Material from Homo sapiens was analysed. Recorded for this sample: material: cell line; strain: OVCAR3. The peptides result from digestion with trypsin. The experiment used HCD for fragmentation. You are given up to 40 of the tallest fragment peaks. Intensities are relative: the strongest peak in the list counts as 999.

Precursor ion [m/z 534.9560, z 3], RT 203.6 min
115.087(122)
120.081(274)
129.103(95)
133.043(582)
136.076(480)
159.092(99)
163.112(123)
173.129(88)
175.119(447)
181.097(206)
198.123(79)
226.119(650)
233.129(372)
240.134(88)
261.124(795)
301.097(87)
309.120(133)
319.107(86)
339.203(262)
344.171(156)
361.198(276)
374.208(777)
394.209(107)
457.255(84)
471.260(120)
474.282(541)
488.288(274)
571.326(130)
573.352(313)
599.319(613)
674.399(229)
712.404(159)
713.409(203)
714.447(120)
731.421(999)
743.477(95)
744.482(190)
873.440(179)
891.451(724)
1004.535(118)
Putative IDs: {"PYLPQIC[Carbamidomethyl]GTVLWR": "confident"}
Error: +4.6 ppm
Explained intensity: 83%
Backbone bonds with an ion: 11 of 12
Protein's organism: Homo sapiens
Precursor neutral mass: 1601.846 Da
Explained peaks:
mz,ion
133.043,immonium C(cam)
136.076,immonium Y
159.092,immonium W
175.119,y1
198.123,internal-PQ-CO
226.119,internal-PQ
233.129,a2
261.124,b2
301.097,internal-C[Carbamidomethyl]GT-H2O
319.107,internal-C[Carbamidomethyl]GT
339.203,internal-LPQ
344.171,y2-NH3
361.198,y2
374.208,b3
457.255,y3-NH3
471.260,b4
474.282,y3
571.326,a5
573.352,y4
599.319,b5
674.399,y5
712.404,b6
713.409,y6-H2O
731.421,y6
873.440,y7-H2O
891.451,y7
1004.535,y8